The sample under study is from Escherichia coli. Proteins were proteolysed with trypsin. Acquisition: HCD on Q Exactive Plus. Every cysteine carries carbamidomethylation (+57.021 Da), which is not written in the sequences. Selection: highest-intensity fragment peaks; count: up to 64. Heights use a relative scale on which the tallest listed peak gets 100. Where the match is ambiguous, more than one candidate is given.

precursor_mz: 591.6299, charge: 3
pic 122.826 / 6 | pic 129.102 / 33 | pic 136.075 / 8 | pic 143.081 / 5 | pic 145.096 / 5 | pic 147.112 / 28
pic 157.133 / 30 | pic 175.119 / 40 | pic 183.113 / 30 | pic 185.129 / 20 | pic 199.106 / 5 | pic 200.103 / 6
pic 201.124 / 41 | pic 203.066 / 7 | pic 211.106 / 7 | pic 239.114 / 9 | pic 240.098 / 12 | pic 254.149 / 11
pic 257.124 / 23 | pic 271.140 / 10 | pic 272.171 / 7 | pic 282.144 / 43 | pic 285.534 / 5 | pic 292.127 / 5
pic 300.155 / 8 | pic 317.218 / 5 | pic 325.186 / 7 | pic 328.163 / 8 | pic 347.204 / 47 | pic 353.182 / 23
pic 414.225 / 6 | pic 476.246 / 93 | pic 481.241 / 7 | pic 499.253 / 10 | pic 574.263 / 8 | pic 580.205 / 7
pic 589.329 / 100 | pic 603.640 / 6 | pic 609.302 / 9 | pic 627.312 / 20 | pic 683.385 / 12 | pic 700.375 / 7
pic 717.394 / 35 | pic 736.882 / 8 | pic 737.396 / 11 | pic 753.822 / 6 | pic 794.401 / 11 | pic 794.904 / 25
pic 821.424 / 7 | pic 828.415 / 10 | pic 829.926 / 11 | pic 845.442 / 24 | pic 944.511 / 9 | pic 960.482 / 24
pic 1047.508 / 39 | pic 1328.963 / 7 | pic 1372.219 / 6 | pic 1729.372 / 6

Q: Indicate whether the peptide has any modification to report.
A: No, nothing to report.

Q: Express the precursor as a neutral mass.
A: The expression (m/z − 1.00728) × 3 evaluates to 1771.868 Da.

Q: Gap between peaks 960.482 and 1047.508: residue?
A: The observed gap, 87.026, agrees with the residue mass of serine (S), 87.032.

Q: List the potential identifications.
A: EVAAQQVSDQQLETAR
Confidence: 99%

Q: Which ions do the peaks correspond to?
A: 143.081 [int. AA]; 175.119 [y1]; 200.103 [int. AQ]; 201.124 [a2]; 203.066 [int. SD]; 211.106 [b2-H2O]; 257.124 [int. QQ]; 271.140 [int. AAQ]; 282.144 [b3-H2O]; 300.155 [b3]; 328.163 [int. AQQ]; 347.204 [y3]; 353.182 [b4-H2O]; 414.225 [y7-H2O^2]; 476.246 [y4]; 481.241 [b5-H2O]; 499.253 [b5]; 589.329 [y5]; 609.302 [b6-H2O]; 627.312 [b6]; 717.394 [y6]; 828.415 [y7-NH3]; 845.442 [y7]; 960.482 [y8]; 1047.508 [y9]

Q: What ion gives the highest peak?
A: m/z 589.329 corresponds to y5, i.e. the last 5 residues (LETAR), charge 1+.

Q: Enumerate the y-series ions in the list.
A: y1, y3, y4, y5, y6, y7, y8 and y9.